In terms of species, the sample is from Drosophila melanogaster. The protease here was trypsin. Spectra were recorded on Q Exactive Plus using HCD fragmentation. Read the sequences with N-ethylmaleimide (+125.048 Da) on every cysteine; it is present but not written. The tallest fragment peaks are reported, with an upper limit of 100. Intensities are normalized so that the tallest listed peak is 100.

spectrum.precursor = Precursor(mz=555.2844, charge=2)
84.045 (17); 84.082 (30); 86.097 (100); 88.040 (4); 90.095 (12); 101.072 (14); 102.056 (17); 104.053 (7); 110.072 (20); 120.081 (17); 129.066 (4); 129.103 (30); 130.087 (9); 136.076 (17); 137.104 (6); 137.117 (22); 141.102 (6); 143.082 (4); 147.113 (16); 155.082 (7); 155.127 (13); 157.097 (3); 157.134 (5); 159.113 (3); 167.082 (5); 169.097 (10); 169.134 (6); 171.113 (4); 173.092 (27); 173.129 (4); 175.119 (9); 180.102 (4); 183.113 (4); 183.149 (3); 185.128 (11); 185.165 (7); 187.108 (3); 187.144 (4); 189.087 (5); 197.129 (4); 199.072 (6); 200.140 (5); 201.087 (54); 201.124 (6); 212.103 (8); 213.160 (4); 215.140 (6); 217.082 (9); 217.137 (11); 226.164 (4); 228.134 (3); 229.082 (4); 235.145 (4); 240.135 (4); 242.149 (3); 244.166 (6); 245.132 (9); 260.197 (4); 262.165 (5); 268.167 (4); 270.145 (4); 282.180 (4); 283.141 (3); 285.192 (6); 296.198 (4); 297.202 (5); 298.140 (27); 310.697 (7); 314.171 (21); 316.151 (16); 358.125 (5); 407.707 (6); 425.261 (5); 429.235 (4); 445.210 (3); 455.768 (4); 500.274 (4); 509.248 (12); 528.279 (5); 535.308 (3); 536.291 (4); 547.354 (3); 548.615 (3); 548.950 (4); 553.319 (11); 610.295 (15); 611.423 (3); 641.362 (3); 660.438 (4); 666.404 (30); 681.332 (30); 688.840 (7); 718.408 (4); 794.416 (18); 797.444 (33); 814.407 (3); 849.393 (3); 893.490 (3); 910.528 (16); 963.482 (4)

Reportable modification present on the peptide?
Yes. Reportable: deamidation on N1.

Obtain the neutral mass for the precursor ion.
Subtract 1.00728 from the m/z and multiply the result by 2: 1108.554 Da.

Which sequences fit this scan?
{"N[+0.9840]TVIATGGYGR": "near certain, 98%"}

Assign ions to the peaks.
immonium L/I at 86.097 | a1 at 88.040 | immonium Y at 136.076 | y1 at 175.119 | a2 at 189.087 | b2-H2O at 199.072 | b2 at 217.082 | b3-H2O at 298.140 | b3 at 316.151 | b4 at 429.235 | b5 at 500.274 | y5 at 509.248 | y6 at 610.295 | y7 at 681.332 | y8 at 794.416 | y9 at 893.490

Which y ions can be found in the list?
y1, y5, y6, y7, y8 and y9.

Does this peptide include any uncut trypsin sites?
No, none.

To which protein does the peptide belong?
Succinate dehydrogenase [ubiquinone] flavoprotein subunit, mitochondrial (SdhA, Q94523), residues 248 to 258.

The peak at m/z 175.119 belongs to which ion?
The peak at m/z 175.119 comes from y1, that is, the last residue (R), charge 1+.